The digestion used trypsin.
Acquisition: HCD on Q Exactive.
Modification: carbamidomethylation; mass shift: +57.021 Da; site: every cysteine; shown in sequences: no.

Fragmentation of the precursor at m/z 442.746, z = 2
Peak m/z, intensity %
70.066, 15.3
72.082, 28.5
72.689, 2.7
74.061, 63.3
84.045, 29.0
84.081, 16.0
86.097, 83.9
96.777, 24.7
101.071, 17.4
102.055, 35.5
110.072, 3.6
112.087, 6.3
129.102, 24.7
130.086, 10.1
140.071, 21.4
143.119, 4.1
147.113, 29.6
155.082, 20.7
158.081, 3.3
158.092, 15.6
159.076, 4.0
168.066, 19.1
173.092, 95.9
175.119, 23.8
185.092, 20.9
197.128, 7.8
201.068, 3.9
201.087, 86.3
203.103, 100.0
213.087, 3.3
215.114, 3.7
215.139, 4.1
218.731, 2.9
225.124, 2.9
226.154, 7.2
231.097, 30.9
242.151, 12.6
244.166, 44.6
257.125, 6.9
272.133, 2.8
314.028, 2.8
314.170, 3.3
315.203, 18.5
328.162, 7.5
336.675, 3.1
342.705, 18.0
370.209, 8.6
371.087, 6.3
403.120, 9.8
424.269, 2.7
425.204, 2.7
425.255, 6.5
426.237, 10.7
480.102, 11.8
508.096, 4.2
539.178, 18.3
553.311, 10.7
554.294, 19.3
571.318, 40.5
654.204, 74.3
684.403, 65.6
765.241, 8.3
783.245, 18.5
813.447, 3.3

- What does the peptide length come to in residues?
  Residue count: 8.

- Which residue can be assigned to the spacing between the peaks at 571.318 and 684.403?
  The difference is 113.085, which corresponds to leucine or isoleucine (L/I), residue mass 113.084.

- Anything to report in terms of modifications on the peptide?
  Negative.

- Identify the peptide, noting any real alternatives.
  AEIQQAPK - 0.99

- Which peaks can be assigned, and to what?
  173.092 [a2]; 201.087 [b2]; 86.097 [imm(L/I)]; 684.403 [y6]; 244.166 [y2]; 571.318 [y5]; 102.055 [imm(E)]; 147.113 [y1]; 84.045 [imm(E-18)]; 129.102 [y1-18]; 554.294 [y5-17]; 315.203 [y3]; 342.705 [y6^2]; 101.071 [imm(Q)]; 84.081 [imm(K-17)]; 70.066 [imm(P)]; 242.151 [int(IQ)]; 426.237 [y4-17]; 130.086 [y1-17]; 370.209 [int(IQQ)]; 328.162 [int(QQA)]; 226.154 [y2-18]; 257.125 [int(QQ)]; 314.170 [b3]; 813.447 [y7]; 425.204 [b4-17]

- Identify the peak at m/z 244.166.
  m/z 244.166 is assigned as y2, that is, the last 2 residues (PK), charge 1+.